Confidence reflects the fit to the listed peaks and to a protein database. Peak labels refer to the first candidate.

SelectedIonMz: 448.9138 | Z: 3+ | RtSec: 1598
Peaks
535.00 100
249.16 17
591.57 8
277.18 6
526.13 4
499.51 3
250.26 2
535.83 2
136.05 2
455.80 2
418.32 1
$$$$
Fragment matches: 499.51 -> y9 2+; 535.00 -> y10 2+ +A; 591.57 -> y11 2+ +I; 277.18 -> b2 +YI; 249.16 -> a2
Best hit: YIASHQNLTVAK (prob. 90%)
Elemental formula: C60H97N17O18
Calculated monoisotopic mass: 1343.7197 Da
Cleavages seen: 3 of 11
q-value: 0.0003
Protein: LPXTG-motif cell wall anchor domain-containing protein/fimbrial isopeptide formation D2 domain-containing protein (SAMN02745229_01516, A0A1M5YIL5)
Protein's organism: Butyrivibrio fibrisolvens
Observed mass: 1343.720 Da

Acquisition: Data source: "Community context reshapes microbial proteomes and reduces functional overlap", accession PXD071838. Pellets sonicated, supernatant proteins enriched with StrataClean beads; SDS-PAGE lanes cut and in-gel digested (pairwise pellets: S-Trap plus basic pH RP fractionation). C18 nanoLC 100 min gradient, CID on LTQ Orbitrap, Orbitrap Velos Pro or Orbitrap Elite. Proteins were digested with trypsin. Fragmentation type: CID. Fragment m/z values are accurate only to about 0.5.